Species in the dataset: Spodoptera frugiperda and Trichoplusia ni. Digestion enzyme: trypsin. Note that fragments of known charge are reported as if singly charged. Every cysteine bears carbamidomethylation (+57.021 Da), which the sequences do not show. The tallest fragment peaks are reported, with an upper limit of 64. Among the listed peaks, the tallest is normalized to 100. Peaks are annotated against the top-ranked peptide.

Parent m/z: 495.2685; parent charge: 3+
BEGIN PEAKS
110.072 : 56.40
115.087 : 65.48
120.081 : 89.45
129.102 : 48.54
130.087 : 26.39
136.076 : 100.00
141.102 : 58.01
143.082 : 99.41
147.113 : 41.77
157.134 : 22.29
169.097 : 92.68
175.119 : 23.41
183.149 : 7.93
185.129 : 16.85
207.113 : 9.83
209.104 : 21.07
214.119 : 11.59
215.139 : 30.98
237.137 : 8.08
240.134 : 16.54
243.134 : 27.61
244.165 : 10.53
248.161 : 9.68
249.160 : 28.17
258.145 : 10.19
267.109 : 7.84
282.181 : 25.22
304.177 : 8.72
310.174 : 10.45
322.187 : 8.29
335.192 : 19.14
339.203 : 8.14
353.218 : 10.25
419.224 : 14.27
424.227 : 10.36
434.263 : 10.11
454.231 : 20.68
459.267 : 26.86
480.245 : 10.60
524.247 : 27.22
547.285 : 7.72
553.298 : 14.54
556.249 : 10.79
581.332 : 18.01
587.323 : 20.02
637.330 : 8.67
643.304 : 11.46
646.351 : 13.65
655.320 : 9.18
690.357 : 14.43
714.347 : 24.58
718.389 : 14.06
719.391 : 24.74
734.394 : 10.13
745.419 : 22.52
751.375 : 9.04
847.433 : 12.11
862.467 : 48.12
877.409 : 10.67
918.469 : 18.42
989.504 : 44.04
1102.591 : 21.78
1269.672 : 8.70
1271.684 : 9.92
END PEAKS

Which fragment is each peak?
y1 +K (147.113), y2 +T (248.161), y3 +S (335.192), y4 +V (434.263), y5 +F (581.332), y6 +H (718.389), y7 +E (847.433), y8 +A (918.469), y9 +A (989.504), y10 +L (1102.591), y11++ +A (587.323), b2 +AA (143.082), b3 +A (214.119), y1-H2O (129.102), y1-NH3 (130.087), a2 (115.087), internal AAP (240.134), internal PAL (282.181), internal APAL (353.218), internal PALAAE (553.298), immonium H (110.072), immonium F (120.081)

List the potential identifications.
AAAPALAAEHFVSTK [0.99]

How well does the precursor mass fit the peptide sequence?
Theoretical m/z 495.2683; mass error +0.4 ppm.